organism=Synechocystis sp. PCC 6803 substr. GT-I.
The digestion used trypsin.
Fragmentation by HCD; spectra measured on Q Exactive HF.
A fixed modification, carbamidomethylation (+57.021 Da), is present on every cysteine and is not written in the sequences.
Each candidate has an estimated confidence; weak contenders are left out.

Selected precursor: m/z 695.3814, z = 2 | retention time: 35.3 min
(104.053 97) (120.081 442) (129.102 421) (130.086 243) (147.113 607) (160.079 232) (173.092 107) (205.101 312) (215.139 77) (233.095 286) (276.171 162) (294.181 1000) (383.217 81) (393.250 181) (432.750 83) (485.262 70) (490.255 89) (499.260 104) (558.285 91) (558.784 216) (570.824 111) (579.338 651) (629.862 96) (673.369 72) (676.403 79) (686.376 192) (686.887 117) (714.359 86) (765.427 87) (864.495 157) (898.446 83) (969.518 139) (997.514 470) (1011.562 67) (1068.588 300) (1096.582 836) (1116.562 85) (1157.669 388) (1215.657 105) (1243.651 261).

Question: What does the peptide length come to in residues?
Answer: A total of 12 residues.

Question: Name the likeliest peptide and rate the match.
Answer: MTPERVPSVVFK
Match probability: 99%

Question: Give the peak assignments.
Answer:
104.053 imm. M
120.081 imm. F
129.102 y1-H2O
130.086 y1-NH3
147.113 y1
205.101 a2
233.095 b2
276.171 y2-H2O
294.181 y2
393.250 y3
490.255 b9-H2O++
499.260 b9++
570.824 y10-NH3++
579.338 y10++
629.862 y11++
676.403 y6
686.376 prec-H2O++
714.359 b6
898.446 b8
969.518 a9
997.514 b9
1068.588 a10
1096.582 b10
1157.669 y10
1215.657 a11
1243.651 b11

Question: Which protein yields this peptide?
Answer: Peroxiredoxin sll1621 (sll1621, P73728), residues 1 to 12.

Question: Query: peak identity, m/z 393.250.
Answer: That peak, m/z 393.250, is y3: the last 3 residues (VFK), charge 1+.

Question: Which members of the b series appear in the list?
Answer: b2, b6, b8, b9, b10 and b11.